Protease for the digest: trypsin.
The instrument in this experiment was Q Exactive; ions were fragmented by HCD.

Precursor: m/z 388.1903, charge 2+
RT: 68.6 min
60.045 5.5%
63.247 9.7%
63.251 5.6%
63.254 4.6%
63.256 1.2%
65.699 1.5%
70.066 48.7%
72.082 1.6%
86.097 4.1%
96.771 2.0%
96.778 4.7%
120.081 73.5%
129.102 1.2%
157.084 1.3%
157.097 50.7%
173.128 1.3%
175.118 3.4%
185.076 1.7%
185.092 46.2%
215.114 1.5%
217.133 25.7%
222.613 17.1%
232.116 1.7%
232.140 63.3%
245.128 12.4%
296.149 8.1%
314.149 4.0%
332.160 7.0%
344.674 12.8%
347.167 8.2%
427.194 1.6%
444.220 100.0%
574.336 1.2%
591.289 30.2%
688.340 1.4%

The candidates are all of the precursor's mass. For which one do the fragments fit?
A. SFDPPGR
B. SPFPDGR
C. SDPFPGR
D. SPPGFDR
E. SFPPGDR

Best fit: B

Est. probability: 0.99
Matched peaks:
- 175.118: y1
- 232.140: y2
- 347.167: y3
- 444.220: y4
- 222.613: y4^2
- 591.289: y5
- 296.149: y5^2
- 688.340: y6
- 344.674: y6^2
- 185.092: b2
- 332.160: b3
- 215.114: y2-NH3
- 427.194: y4-NH3
- 314.149: b3-H2O
- 60.045: a1
- 157.097: a2
- 217.133: int PF-CO
- 245.128: int PF
- 70.066: immonium P
- 120.081: immonium F